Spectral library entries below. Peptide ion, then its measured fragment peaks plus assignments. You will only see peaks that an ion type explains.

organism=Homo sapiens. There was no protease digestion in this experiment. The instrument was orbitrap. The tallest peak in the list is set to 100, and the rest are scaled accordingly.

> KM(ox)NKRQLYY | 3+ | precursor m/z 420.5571
136.076 [100] immonium Y
182.082 [31] y1
870.500 [30] y6
887.527 [28] a7
851.524 [12] b7-CH4SO
1014.586 [11] b8-CH4SO
898.495 [8] b7-NH3
915.511 [7] b7
674.380 [6] b5
785.405 [4] b6-NH3
ID confidence: 99%